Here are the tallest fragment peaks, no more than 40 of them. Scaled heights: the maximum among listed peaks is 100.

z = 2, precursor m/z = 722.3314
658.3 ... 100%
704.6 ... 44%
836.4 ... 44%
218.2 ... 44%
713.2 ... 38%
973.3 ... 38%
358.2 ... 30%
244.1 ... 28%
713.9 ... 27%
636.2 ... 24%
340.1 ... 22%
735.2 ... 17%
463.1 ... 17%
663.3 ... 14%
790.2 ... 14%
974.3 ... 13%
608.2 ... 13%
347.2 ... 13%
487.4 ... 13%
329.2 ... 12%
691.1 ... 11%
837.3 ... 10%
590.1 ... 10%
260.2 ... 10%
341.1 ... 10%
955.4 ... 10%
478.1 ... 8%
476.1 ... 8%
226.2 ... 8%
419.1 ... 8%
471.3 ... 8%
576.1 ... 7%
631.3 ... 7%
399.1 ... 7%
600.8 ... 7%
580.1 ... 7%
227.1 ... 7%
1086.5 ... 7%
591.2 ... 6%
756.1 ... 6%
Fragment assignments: 218.2: y2, 226.2: b2-18, 244.1: b2, 329.2: y3-18, 340.1: b3-18, 347.2: y3, 358.2: b3, 419.1: y7^2, 471.3: b4, 476.1: y4, 487.4: y8^2, 580.1: a5, 590.1: b5-18, 600.8: y10^2, 608.2: b5, 636.2: y5, 658.3: y11^2, 713.2: prec-18^2, 735.2: y6, 836.4: y7, 837.3: y7 isotope, 955.4: y8-18, 973.3: y8, 974.3: y8 isotope, 1086.5: y9
Peptide call: ENNLHTVC(+57.02)EEAK (prob. 99%)
Modified residues: carbamidomethylation on C8; Chemical formula: C58H94N18O23S; Matched intensity: 73%; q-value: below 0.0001; Protein match: Lipoyl synthase (lipA, O32129); Residues: 33-44; Precursor neutral mass: 1442.648 Da

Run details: Sample species: Bacillus subtilis subsp. subtilis NCIB 3610 = ATCC 6051 = DSM 10. Experimental condition: strain: NCIB 3610; material: pellicle biofilm cells; time: 32 h. The proteins underwent trypsin digestion. Fragmentation type: HCD. Fragment m/z values are accurate only to about 0.5.